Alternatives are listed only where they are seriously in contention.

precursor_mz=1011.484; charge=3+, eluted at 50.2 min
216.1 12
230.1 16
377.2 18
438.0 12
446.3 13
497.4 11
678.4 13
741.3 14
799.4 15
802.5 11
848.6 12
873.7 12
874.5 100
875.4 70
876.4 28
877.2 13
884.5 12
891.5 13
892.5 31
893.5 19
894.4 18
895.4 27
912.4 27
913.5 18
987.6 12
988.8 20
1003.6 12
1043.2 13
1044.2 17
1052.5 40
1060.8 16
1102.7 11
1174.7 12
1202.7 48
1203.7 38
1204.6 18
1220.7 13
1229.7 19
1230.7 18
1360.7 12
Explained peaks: 892.5 -> y8; 1220.7 -> y11; 230.1 -> b2; 377.2 -> b3; 799.4 -> b7; 912.4 -> b8; 678.4 -> y6-H2O; 874.5 -> y8-H2O; 987.6 -> y9-H2O; 1102.7 -> y10-NH3; 1003.6 -> y19-H2O 2+; 446.3 -> b4-H2O; 895.4 -> b8-NH3; 848.6 -> b16-H2O 2+; 884.5 -> a8; 875.4 -> y8-H2O 13C; 893.5 -> y8 13C; 913.5 -> b8 13C
Proposed peptide: NDFSYDGLPTTSTVNTVTNIPVYDN(deam)GVK
How sure: 0.55
Competing matches: NDFSYDGLPTTSTVNTVTN(deam)IPVYDNGVK (0.20)
Neutral mass: 3031.430 Da

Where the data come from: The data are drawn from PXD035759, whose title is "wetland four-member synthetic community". Proteins were subjected to digestion with trypsin. Tandem mass spectra were obtained on LTQ Orbitrap Elite by means of HCD fragmentation. Expect fragment mass errors of up to 0.5 m/z.